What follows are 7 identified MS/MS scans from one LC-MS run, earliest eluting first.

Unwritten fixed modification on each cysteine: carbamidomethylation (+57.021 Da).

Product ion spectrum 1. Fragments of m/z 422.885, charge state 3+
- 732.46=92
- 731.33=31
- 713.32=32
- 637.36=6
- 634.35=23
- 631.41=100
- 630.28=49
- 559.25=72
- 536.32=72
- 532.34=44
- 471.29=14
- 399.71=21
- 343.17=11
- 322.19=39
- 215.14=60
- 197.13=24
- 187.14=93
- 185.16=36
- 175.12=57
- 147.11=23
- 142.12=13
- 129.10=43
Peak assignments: 175.12 -> y1; 322.19 -> y2; 536.32 -> y4; 637.36 -> y5; 343.17 -> b3; 559.25 -> b5; 630.28 -> b6; 731.33 -> b7; 713.32 -> b7-H2O
Candidates:
* ADRTDATLTFR (confident, 99%)
Molecular formula: C53H87N17O19; Explained intensity: 39%; Order not fixed by the main ion series: A1-R3, T4-D5, L8-T9

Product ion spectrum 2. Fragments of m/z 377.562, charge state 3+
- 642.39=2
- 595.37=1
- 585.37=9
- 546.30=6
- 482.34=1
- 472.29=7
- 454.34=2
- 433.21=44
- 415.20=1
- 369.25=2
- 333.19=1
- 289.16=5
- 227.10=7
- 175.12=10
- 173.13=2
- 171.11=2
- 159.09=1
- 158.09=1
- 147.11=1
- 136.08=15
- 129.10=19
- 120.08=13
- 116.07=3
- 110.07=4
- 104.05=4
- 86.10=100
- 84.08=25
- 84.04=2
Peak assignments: 175.12 -> y1; 289.16 -> y3; 433.21 -> y5; 546.30 -> y6; 472.29 -> b4; 585.37 -> b5; 158.09 -> y1-NH3; 415.20 -> y5-H2O; 171.11 -> int IG; 454.34 -> int KVLI; 84.08 -> imm. K-NH3; 86.10 -> imm. L/I; 104.05 -> imm. M
Candidates:
* MKVLIIGSGGR (confident, 99%)
Molecular formula: C49H91N15O13S; Explained intensity: 74%; Order not fixed by the main ion series: M1-L4, G7-S8

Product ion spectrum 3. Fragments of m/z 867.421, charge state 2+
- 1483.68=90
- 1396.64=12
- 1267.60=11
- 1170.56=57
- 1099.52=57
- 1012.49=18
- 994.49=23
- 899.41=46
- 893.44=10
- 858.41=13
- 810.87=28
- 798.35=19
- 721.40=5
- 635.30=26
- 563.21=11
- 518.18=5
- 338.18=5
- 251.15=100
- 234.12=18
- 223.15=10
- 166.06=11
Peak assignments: 721.40 -> y6; 893.44 -> y8; 994.49 -> y9; 1267.60 -> y11; 1396.64 -> y12; 1483.68 -> y13; 810.87 -> y14++; 251.15 -> b2; 338.18 -> b3; 223.15 -> a2; 858.41 -> p-H2O++
Candidates:
* LHSECLTGDALFSQR (probable, 90%)
Molecular formula: C73H116N22O25S; Explained intensity: 54%; Order not fixed by the main ion series: C5-L6, G8-D9, A10-R15

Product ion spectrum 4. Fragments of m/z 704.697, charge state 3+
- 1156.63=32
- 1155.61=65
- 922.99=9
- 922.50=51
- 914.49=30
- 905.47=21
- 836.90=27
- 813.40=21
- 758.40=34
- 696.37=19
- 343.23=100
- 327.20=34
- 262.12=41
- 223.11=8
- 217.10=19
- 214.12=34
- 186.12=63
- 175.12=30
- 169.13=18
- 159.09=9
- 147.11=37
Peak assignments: 175.12 -> y1; 758.40 -> y7; 905.47 -> y8; 836.90 -> y17++; 214.12 -> b2; 327.20 -> b3; 914.49 -> b10; 186.12 -> a2
Candidates:
* NVLIMAGGTGGHVFPALACAR (probable, 90%)
Molecular formula: C92H150N28O25S2; Explained intensity: 39%; Order not fixed by the main ion series: N1-V2, M5-G10, G11-V13, P15-A20

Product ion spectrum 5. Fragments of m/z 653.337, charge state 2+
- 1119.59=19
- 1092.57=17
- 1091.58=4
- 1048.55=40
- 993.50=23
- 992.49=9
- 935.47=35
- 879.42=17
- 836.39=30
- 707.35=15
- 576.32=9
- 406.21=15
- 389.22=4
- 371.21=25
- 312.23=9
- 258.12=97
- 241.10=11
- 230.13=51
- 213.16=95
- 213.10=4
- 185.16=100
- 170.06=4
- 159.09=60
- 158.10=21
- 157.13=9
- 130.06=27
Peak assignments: 406.21 -> y3; 576.32 -> y5; 707.35 -> y6; 836.39 -> y7; 935.47 -> y8; 1048.55 -> y9; 1119.59 -> y10; 258.12 -> b2; 371.21 -> b3; 230.13 -> a2; 159.09 -> imm. W
Candidates:
* WALVEMGLMQK (confident, 99%)
Molecular formula: C59H96N14O15S2; Explained intensity: 53%; Order not fixed by the main ion series: G7-L8, M9-K11
Further peaks fit a co-eluting peptide: VLVIDDFLANGK/2 at m/z 652.37, with 213.16 -> b2; 312.23 -> b3; 879.42 -> y8; 992.49 -> y9; 1091.58 -> y10

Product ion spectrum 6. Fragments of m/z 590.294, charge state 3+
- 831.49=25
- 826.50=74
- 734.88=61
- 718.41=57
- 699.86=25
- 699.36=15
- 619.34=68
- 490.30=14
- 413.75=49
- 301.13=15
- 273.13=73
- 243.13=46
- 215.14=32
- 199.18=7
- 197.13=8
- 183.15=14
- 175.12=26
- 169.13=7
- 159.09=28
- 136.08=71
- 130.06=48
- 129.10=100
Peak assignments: 175.12 -> y1; 490.30 -> y4; 619.34 -> y5; 718.41 -> y6; 831.49 -> y7; 699.36 -> y11++; 734.88 -> y12++; 301.13 -> b2; 273.13 -> a2; 197.13 -> int TL-H2O; 215.14 -> int TL; 136.08 -> imm. Y; 159.09 -> imm. W; 699.86 -> y11++ M+1
Candidates:
* NWACYDKIVETLTR (confident, 99%)
Molecular formula: C78H121N21O24S; Explained intensity: 60%; Order not fixed by the main ion series: N1-W2, C4-K7, T11-T13

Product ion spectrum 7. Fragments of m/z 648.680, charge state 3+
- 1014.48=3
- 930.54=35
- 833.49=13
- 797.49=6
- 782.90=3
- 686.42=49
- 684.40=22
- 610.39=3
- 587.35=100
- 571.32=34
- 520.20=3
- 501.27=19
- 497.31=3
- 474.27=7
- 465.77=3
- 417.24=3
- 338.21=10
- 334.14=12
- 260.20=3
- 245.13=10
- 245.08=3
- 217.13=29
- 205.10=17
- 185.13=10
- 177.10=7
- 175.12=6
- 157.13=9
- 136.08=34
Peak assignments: 417.24 -> y3; 587.35 -> y5; 686.42 -> y6; 833.49 -> y7; 930.54 -> y8; 465.77 -> y8++; 185.13 -> b2; 497.31 -> b5; 610.39 -> b6; 1014.48 -> b9; 157.13 -> a2; 217.13 -> int PF-CO; 245.08 -> int DE; 245.13 -> int PF
Candidates:
* ALAQLLDECPFVGLERL (confident, 99%)
Molecular formula: C87H142N22O26S; Explained intensity: 60%; Order not fixed by the main ion series: A1-L2, A3-L5, D7-C9, G13-L14, E15-L17

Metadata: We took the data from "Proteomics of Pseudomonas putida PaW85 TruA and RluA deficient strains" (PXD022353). The material is from Pseudomonas putida KT2440. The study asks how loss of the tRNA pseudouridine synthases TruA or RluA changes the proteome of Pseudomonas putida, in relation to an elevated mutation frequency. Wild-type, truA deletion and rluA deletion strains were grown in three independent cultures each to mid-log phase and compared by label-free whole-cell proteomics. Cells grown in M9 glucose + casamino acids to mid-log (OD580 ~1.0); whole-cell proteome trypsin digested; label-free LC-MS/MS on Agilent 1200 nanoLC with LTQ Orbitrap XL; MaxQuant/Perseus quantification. Experimental condition: strain: PaW85 (KT2440 isogenic); material: whole cells; genotype: rluA deletion; medium: M9 glucose + casamino acids; time: mid-log phase. Protease for the digest: trypsin. Measured on LTQ Orbitrap XL.